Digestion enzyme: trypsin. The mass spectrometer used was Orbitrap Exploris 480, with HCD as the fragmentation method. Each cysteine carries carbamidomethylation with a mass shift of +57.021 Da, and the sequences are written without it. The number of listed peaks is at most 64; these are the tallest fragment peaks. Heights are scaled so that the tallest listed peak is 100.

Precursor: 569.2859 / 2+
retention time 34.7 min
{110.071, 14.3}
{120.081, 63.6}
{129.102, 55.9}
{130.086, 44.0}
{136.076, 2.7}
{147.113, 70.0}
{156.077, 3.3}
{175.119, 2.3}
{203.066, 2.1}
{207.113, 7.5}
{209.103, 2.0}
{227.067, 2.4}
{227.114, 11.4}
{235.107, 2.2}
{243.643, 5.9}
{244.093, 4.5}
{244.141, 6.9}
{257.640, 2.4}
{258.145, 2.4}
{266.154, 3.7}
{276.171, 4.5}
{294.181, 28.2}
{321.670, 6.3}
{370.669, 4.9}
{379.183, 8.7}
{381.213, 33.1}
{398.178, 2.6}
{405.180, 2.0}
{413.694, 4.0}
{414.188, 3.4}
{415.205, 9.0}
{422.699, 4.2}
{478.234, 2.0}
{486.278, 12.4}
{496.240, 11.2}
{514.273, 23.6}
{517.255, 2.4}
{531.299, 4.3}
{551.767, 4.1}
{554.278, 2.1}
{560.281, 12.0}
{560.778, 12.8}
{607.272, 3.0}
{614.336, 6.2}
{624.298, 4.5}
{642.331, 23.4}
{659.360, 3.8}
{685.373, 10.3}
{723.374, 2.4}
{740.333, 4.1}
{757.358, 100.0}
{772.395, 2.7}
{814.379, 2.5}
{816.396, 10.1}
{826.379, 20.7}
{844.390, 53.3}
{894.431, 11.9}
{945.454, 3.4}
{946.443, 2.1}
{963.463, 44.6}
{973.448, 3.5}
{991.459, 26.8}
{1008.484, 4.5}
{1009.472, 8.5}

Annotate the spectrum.
147.113 [y1 +K], 294.181 [y2 +F], 381.213 [y3 +S], 496.240 [y4 +D], 624.298 [y5 +Q], 894.431 [y8 +GNV], 244.141 [b2 +SR], 415.205 [b4 +GN], 514.273 [b5 +V], 257.640 [b5(2+)], 642.331 [b6 +Q], 321.670 [b6(2+)], 757.358 [b7 +D], 379.183 [b7(2+)], 844.390 [b8 +S], 422.699 [b8(2+)], 991.459 [b9 +F], 129.102 [y1-H2O], 130.086 [y1-NH3], 276.171 [y2-H2O], 478.234 [y4-H2O], 607.272 [y5-NH3], 517.255 [y9-NH3(2+)], 227.114 [b2-NH3], 398.178 [b4-NH3], 740.333 [b7-NH3], 370.669 [b7-NH3(2+)], 826.379 [b8-H2O], 413.694 [b8-H2O(2+)], 414.188 [b8-NH3(2+)], 973.448 [b9-H2O], 486.278 [a5], 614.336 [a6], 816.396 [a8], 963.463 [a9], 560.281 [prec-H2O(2+)], 560.778 [prec-NH3(2+)], 203.066 [internal-DS], 207.113 [internal-SF-CO], 235.107 [internal-SF], 244.093 [internal-QD], 120.081 [immonium F]

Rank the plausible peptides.
SRGNVQDSFK (prob. 0.99)